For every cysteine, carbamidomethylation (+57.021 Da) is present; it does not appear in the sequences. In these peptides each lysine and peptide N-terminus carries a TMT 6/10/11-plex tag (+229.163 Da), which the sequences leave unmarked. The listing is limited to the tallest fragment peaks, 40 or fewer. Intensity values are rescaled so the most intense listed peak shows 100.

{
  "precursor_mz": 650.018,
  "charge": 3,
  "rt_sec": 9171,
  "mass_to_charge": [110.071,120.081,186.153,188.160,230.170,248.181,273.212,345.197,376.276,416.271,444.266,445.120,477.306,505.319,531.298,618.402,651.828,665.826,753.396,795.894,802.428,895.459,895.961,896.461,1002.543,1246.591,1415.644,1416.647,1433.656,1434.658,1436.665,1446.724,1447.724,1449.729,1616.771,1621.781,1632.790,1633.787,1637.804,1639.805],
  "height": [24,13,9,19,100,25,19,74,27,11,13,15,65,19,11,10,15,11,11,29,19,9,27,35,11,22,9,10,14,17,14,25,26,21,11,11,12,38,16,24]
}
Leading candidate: no peptide assigned

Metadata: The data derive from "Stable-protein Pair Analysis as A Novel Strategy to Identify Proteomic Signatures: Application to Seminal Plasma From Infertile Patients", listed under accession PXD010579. The material is from Homo sapiens. Cell-free seminal plasma; reduction with TCEP, alkylation with IAA, acetone precipitation, trypsin digestion; TMT 10-plex labelling, C18 clean-up; nano-LC C18 320 min gradient on LTQ-Orbitrap Velos, positive mode, top-50 HCD MS2. Conditions of this sample: material: seminal plasma. Enzyme: trypsin. Instrument = LTQ Orbitrap Velos; fragmentation = HCD.